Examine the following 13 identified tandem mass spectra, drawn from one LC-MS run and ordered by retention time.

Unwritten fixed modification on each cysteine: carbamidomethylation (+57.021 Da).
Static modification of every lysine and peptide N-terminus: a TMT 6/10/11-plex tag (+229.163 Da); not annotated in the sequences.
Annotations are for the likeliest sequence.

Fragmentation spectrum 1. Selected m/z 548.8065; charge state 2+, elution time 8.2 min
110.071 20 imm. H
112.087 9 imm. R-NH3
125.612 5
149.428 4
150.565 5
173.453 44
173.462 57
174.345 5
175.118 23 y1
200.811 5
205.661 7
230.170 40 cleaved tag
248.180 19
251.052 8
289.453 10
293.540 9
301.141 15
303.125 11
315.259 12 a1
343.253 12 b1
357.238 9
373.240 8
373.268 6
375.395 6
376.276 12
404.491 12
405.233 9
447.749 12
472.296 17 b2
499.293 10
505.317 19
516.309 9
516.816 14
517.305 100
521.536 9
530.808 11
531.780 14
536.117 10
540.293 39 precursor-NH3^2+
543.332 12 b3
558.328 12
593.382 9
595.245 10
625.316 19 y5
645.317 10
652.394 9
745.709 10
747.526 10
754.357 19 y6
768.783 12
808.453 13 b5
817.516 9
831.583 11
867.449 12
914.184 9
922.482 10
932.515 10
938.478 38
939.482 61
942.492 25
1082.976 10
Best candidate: LEAHQNR (95%)
Mods: only the fixed ones
Explained intensity: 24%
Cleavages seen: 5 of 6
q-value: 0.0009

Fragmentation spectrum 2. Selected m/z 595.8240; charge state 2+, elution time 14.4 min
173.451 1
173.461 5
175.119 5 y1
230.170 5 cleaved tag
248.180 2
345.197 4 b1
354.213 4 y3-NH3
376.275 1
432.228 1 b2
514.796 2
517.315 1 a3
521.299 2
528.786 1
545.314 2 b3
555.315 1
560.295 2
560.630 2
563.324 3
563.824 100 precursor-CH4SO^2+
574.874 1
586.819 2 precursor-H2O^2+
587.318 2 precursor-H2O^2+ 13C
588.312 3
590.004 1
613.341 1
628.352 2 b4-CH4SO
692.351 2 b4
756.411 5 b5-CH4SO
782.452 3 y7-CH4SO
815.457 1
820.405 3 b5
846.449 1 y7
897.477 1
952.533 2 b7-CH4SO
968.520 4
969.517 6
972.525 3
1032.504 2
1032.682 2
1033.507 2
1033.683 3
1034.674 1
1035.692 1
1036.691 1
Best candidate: DSLM(+15.99)QPVR (90%)
Mods: oxidation on M4
Explained intensity: 71%
Cleavages seen: 6 of 7
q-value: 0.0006

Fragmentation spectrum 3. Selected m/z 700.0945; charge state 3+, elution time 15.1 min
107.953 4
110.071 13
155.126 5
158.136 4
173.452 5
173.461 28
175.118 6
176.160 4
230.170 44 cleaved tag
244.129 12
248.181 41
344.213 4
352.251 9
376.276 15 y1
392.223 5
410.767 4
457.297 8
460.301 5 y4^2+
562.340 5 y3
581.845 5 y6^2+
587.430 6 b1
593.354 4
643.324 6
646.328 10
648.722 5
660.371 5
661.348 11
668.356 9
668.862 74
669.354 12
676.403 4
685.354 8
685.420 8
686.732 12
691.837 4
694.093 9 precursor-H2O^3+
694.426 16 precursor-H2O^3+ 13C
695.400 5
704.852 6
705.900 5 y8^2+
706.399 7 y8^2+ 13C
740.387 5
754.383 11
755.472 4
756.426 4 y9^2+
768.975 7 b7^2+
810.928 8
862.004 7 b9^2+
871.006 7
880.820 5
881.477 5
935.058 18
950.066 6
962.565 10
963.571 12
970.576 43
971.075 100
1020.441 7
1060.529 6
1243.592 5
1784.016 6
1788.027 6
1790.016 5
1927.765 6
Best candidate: KTTFNEKGEK (90%)
Mods: only the fixed ones
Explained intensity: 18%
Cleavages seen: 6 of 9
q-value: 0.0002

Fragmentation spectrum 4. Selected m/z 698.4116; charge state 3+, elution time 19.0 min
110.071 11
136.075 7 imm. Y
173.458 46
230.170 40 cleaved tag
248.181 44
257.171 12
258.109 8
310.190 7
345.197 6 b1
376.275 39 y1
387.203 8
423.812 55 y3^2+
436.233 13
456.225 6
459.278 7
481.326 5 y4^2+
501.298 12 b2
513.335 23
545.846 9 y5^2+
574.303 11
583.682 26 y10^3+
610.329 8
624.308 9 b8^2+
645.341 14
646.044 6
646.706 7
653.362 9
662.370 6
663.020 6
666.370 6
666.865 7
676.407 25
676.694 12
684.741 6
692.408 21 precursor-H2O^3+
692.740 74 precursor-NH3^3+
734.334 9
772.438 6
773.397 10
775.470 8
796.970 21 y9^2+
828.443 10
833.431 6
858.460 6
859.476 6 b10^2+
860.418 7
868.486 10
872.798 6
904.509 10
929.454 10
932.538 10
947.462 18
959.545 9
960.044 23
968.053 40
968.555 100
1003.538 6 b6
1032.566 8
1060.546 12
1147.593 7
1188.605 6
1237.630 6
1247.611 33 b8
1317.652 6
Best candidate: DRPIYEEDLKK (99%)
Mods: only the fixed ones
Explained intensity: 36%
Cleavages seen: 6 of 10
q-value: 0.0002

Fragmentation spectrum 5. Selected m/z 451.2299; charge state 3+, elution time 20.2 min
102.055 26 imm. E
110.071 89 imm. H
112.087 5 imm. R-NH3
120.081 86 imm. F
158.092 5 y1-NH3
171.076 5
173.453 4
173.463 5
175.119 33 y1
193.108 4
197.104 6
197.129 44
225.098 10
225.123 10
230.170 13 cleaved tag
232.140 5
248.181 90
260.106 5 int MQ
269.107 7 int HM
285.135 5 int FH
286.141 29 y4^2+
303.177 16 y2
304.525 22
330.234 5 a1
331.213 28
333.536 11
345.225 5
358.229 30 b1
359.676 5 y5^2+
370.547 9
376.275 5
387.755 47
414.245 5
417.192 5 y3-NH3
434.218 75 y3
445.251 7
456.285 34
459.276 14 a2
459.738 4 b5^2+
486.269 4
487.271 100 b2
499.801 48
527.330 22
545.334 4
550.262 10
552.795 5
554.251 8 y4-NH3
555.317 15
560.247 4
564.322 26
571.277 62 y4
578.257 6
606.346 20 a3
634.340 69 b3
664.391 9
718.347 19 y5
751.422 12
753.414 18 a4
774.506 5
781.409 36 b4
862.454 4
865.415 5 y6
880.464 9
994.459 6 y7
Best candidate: QEFFHMQR (99%)
Mods: only the fixed ones
Explained intensity: 60%
Cleavages seen: 7 of 7
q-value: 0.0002

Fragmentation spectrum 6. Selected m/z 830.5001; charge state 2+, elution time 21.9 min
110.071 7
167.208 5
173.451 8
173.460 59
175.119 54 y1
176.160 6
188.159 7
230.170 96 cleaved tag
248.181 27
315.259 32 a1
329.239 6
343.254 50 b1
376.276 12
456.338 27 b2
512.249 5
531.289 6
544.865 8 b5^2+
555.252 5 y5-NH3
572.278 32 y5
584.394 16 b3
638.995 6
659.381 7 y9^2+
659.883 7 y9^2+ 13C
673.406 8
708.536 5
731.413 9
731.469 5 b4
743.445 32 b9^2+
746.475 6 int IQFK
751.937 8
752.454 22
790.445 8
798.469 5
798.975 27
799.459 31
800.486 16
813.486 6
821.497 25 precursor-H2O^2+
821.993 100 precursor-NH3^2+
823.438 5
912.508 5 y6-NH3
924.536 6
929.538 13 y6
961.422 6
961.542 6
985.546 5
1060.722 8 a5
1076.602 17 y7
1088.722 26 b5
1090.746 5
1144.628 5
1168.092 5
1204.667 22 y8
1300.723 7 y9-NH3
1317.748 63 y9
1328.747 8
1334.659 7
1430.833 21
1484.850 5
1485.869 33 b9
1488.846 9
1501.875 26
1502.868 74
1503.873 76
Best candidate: IIQFKPGQDR (99%)
Mods: only the fixed ones
Explained intensity: 55%
Cleavages seen: 6 of 9
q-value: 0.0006

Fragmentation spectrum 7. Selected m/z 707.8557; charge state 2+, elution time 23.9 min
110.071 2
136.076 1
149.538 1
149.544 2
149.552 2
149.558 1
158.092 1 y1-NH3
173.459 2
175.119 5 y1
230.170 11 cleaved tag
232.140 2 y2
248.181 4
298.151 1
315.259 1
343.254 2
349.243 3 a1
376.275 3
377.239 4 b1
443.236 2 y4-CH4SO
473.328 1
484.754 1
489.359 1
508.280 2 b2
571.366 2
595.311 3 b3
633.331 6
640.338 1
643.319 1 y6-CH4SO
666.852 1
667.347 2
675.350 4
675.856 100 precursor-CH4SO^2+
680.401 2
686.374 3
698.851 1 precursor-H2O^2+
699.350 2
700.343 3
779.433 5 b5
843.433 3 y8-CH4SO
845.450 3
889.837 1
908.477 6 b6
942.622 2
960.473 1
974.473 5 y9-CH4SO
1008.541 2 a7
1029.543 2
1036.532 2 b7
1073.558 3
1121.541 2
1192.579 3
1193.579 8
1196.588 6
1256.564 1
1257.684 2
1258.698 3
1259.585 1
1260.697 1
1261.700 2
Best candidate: FMSIAEQM(+15.99)GR (90%)
Mods: oxidation on M8
Explained intensity: 62%
Cleavages seen: 8 of 9
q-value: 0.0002

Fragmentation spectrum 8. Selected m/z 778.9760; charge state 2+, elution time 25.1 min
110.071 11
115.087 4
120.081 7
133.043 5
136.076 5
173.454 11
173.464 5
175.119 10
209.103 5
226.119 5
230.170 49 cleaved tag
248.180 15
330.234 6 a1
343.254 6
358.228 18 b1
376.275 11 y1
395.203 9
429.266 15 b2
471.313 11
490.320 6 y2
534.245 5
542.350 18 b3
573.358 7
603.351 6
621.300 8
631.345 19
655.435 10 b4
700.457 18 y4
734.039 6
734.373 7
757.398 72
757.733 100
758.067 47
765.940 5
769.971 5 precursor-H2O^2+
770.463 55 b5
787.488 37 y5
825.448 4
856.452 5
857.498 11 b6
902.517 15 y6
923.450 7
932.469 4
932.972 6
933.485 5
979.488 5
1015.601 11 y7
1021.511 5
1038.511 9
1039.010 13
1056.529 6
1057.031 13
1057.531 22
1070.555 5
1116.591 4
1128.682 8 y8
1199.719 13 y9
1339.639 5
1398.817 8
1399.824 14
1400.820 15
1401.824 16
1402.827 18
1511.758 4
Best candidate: QALLDSPLNK (99%)
Mods: only the fixed ones
Explained intensity: 34%
Cleavages seen: 8 of 9
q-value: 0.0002

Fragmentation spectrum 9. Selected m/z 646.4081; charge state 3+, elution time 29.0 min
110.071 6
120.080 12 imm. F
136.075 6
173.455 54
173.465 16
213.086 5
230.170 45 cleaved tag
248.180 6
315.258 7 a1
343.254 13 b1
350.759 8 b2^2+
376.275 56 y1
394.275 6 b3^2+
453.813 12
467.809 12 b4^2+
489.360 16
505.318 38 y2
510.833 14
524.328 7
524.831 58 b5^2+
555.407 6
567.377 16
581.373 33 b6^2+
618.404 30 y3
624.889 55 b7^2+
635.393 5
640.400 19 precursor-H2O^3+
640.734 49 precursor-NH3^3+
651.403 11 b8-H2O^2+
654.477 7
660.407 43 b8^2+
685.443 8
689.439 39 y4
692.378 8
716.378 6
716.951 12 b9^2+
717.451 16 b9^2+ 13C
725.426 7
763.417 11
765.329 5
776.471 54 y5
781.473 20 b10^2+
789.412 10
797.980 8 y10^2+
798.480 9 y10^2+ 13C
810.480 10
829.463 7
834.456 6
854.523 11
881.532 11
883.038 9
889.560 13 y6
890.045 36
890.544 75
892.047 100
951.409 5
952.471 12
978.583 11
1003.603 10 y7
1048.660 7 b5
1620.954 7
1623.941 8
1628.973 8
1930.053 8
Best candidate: LKSFNLSALEK (99%)
Mods: only the fixed ones
Explained intensity: 55%
Cleavages seen: 10 of 10
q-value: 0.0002

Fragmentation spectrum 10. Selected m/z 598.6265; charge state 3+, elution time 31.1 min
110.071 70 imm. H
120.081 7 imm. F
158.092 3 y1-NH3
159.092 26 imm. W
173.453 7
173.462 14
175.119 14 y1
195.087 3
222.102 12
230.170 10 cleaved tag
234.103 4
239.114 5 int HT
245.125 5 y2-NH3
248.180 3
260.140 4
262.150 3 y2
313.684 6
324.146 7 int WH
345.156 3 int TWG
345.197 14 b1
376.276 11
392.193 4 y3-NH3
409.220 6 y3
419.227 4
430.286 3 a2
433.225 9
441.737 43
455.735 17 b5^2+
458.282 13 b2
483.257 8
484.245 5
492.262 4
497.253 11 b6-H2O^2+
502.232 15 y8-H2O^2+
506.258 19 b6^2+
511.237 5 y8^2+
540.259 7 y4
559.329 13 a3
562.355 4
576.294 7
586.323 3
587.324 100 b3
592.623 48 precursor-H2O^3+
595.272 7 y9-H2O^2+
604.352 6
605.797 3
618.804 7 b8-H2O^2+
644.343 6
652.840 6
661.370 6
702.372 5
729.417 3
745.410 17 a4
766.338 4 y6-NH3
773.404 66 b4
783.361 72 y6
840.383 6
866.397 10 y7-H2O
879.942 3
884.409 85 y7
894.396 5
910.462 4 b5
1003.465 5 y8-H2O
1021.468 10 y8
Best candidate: DLEWHTWGMFSR (99%)
Mods: only the fixed ones
Explained intensity: 78%
Cleavages seen: 10 of 11
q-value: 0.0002

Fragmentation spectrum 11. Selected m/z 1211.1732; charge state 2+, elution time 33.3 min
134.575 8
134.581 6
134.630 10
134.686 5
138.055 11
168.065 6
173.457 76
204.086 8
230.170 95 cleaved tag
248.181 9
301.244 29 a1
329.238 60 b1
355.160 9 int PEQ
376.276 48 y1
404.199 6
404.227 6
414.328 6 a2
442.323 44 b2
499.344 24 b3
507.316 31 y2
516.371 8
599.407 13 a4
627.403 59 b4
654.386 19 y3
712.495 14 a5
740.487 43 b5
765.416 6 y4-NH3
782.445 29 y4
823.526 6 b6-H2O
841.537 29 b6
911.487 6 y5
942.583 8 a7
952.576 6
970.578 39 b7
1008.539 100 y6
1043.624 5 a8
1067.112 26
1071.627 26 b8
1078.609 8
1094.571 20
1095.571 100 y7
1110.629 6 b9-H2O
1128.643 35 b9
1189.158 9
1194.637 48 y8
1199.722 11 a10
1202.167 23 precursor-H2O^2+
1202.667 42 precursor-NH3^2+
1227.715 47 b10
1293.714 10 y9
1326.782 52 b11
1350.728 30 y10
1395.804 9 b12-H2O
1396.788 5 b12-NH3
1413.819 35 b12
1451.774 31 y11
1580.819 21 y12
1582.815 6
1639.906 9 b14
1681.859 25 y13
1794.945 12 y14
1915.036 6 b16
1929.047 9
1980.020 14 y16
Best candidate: VLGQLTETGVVSPEQFMK (99%)
Mods: only the fixed ones
Explained intensity: 84%
Cleavages seen: 17 of 17
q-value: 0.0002

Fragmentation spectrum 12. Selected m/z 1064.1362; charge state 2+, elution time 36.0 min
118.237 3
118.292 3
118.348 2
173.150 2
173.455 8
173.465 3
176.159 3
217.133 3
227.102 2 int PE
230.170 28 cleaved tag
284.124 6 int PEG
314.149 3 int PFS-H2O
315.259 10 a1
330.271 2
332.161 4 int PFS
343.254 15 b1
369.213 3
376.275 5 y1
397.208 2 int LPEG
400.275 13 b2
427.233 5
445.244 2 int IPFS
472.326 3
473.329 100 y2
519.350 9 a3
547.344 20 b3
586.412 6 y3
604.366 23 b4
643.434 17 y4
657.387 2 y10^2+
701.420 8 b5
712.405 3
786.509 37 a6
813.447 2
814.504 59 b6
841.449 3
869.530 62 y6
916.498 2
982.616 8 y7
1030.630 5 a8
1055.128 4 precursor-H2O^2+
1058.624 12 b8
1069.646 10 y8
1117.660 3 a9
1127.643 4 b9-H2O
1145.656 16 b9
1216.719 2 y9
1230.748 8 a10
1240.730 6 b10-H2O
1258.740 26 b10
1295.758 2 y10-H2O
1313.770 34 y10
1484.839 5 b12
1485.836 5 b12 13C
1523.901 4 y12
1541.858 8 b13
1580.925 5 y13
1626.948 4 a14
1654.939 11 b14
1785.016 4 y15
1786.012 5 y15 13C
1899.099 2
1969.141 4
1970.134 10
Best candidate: IGFGPIPFSLPEGLPK (99%)
Mods: only the fixed ones
Explained intensity: 91%
Cleavages seen: 14 of 15
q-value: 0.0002

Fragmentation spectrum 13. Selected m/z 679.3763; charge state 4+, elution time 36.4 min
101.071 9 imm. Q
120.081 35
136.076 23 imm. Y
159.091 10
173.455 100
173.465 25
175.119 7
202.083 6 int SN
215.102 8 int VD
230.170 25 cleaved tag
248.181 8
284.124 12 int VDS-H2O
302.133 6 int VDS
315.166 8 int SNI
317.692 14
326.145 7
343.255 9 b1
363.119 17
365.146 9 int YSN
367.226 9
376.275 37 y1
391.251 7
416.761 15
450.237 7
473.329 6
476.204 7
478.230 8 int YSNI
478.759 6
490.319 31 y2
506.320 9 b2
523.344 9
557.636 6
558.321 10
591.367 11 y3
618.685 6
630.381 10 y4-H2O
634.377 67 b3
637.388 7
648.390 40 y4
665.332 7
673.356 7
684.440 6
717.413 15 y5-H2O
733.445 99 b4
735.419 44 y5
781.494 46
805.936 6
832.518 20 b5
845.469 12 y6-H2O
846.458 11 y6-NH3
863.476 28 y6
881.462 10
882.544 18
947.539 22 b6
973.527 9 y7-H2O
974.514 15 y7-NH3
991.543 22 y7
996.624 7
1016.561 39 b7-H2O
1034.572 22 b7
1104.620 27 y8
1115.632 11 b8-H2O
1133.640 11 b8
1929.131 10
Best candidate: IYQVVDSVYSNILQQSGTNK (99%)
Mods: only the fixed ones
Explained intensity: 63%
Cleavages seen: 16 of 19
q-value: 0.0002

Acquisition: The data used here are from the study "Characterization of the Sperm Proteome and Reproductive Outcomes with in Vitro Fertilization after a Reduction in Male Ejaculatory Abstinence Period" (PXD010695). Origin (species): Homo sapiens. Recorded for this sample: material: sperm from semen; clinical group: normal. The sample was digested using trypsin. Mass spectrometer Orbitrap Fusion, fragmentation HCD.